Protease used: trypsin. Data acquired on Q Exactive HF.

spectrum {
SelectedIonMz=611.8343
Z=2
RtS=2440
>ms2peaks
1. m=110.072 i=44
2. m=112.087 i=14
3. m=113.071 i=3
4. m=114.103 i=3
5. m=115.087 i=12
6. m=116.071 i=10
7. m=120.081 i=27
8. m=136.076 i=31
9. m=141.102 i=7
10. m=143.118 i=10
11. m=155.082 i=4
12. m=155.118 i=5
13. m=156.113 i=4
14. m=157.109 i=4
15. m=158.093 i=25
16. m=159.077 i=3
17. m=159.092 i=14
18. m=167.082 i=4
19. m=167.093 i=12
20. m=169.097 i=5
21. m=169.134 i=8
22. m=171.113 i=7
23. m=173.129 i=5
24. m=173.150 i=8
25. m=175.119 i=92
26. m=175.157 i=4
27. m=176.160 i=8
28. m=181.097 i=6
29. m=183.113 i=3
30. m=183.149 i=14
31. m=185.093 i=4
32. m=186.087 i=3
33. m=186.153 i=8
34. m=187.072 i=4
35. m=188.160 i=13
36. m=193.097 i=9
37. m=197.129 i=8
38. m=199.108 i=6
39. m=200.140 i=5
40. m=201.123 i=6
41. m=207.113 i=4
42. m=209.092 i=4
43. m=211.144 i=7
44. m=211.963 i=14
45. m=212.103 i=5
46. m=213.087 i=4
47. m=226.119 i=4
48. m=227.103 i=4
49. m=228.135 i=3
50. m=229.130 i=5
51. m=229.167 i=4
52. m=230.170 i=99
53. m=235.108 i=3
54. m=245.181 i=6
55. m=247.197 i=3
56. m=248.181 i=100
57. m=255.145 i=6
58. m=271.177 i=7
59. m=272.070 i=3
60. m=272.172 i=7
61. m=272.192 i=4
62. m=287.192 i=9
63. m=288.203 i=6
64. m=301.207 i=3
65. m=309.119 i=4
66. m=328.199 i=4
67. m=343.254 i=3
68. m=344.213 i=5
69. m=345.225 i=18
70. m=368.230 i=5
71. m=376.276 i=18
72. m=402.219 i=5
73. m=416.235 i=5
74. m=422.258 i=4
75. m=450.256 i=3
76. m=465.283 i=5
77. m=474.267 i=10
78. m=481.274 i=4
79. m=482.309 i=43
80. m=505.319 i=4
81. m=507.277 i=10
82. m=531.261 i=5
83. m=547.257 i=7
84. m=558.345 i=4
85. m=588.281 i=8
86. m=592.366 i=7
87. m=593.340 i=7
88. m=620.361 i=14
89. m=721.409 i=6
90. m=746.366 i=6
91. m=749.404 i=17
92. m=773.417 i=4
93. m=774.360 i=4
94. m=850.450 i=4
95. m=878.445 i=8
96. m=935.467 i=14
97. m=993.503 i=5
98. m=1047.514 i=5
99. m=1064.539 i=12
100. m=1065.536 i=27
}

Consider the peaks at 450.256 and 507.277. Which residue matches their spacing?
Measured gap 57.021 versus residue mass 57.021: a match to glycine (G).

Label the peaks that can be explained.
imm. R-NH3 112.09
imm. Y 136.08
y1-H2O 157.11
y1-NH3 158.09
y1 175.12
tag ion 230.17
y2-NH3 271.18
b1 287.19
y2 288.20
y3-NH3 328.20
y3 345.23
a2 422.26
b2 450.26
y4 474.27
b3 507.28
a4 592.37
b4 620.36
a5 721.41
b5 749.40
y7 773.42
a6 850.45
b6 878.45
b7 935.47

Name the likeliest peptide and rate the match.
[+229.1629]-GYGLEEGLR
Assignment confidence: 99%